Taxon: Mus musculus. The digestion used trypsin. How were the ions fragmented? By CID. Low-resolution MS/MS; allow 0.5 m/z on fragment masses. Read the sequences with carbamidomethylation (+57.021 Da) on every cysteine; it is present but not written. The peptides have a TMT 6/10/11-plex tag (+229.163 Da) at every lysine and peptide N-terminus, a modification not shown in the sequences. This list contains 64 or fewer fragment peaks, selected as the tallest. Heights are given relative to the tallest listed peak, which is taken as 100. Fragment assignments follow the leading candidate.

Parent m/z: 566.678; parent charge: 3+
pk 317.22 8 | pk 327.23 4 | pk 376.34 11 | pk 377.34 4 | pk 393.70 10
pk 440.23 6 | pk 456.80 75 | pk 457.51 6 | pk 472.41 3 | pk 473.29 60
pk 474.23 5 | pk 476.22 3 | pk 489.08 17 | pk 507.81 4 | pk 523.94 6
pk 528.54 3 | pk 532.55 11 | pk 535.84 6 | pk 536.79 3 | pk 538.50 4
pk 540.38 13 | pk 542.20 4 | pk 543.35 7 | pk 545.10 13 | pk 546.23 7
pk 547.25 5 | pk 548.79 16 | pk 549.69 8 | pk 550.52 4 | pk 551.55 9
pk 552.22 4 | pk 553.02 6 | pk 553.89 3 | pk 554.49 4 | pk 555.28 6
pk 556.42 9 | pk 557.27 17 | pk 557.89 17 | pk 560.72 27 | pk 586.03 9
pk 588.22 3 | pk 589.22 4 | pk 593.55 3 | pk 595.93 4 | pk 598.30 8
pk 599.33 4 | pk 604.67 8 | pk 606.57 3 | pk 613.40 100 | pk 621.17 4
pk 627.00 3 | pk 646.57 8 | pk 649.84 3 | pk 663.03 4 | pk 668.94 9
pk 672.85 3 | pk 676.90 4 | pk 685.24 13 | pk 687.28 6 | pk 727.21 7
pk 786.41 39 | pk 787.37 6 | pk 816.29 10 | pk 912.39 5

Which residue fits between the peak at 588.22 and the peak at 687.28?
The peaks are 99.06 apart, matching valine (V) with residue mass 99.07.

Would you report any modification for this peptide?
No.

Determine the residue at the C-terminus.
K, that is, lysine.

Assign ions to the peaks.
y1+ (376.34), y2+ (473.29), y6+ (912.39), y6++ (456.80), b1+ (317.22), b4+ (588.22), b5+ (687.28), b6+ (786.41), b6++ (393.70), b9++ (557.27), b10++ (613.40), precursor-H2O+++ (560.72), y1+ 13C (377.34), y2+ 13C (474.23), b6+ 13C (787.37)

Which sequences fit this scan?
SASLVVPNDIPK [98%]

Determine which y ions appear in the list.
y1, y2 and y6.